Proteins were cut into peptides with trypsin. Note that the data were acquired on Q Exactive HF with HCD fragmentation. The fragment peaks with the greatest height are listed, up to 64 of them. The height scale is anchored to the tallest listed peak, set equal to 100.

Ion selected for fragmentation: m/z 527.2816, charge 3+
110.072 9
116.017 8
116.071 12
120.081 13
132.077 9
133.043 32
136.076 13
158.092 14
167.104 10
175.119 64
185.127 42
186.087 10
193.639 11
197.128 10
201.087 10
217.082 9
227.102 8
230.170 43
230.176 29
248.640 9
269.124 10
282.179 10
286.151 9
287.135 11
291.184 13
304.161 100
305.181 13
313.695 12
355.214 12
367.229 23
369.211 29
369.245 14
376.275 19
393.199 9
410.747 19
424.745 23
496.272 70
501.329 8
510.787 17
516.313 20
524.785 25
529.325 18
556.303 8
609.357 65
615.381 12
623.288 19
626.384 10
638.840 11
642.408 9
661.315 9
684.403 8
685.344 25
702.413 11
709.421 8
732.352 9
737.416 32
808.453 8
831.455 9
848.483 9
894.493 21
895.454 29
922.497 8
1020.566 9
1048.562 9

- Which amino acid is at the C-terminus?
  Arginine, symbol R.

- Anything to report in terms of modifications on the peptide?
  Yes. The peptide carries the following: a TMT 6/10/11-plex tag on the N-terminus.

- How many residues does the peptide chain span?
  It contains 11 residues.

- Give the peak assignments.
  175.119 y1 +R, 304.161 y2 +E, 661.315 y5 +ELD, 732.352 y6 +A, 193.639 b1++ +[+229.1629]-R, 848.483 b5, 424.745 b5++, 1048.562 b7 +AE, 524.785 b7++, 638.840 b9++ +LD, 158.092 y1-NH3, 286.151 y2-H2O, 287.135 y2-NH3, 516.313 b2-NH3, 615.381 b3-NH3, 702.413 b4-NH3, 831.455 b5-NH3, 1020.566 a7, 120.081 Imm-F, 230.170 cleaved tag

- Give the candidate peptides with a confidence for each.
    [+229.1629]-RFVSEAELDER (very high, 99%)

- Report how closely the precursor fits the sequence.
  The calculated m/z equals 527.2808; accordingly, the error equals +1.6 ppm.

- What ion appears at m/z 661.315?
  The ion y5 accounts for m/z 661.315: the last 5 residues (ELDER), charge 1+.

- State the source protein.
  PSME3-interacting protein (PSME3IP1, Q9GZU8), residues 14 to 24.